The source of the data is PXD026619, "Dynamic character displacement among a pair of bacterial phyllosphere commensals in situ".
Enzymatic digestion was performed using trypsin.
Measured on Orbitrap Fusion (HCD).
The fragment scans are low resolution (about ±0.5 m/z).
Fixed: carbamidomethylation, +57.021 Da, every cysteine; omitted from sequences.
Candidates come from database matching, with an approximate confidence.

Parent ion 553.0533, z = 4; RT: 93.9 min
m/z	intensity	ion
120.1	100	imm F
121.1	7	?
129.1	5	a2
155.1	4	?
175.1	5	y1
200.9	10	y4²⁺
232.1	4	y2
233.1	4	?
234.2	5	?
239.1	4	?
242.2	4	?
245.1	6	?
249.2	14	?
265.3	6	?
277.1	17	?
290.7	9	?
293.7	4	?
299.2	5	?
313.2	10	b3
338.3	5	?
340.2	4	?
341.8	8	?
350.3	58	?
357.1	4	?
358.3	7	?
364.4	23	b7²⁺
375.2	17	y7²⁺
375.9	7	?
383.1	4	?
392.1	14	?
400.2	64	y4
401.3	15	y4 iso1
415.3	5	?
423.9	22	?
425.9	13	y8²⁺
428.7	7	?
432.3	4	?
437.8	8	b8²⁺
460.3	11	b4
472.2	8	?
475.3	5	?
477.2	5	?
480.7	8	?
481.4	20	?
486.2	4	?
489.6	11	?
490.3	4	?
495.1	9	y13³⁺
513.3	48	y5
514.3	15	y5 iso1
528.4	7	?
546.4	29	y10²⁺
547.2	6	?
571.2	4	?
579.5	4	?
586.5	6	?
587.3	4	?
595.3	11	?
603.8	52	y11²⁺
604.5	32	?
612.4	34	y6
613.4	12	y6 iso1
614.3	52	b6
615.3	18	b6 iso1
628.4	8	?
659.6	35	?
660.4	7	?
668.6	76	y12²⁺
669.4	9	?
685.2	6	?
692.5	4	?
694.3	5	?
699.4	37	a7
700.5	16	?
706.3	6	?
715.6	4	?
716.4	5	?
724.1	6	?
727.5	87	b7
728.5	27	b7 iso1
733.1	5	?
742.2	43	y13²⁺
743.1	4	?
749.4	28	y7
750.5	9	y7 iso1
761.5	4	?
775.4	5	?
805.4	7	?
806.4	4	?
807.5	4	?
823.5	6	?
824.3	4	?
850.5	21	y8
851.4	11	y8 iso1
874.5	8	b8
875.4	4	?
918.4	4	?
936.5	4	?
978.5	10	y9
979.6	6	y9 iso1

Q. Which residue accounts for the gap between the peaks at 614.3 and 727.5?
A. Measured gap 113.2 versus residue mass 113.1: a match to leucine or isoleucine (L/I).

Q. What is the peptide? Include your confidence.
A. GVRFPGLFEDIQTHVLPAGR [99%]

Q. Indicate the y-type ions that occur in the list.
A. y1, y2, y4, y5, y6, y7, y8, y9, y10, y11, y12 and y13.

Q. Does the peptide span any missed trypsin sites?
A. 1 altogether: after R3.

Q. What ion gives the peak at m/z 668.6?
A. The ion at m/z 668.6 is y12²⁺, corresponding to the last 12 residues (EDIQTHVLPAGR), charge 2+.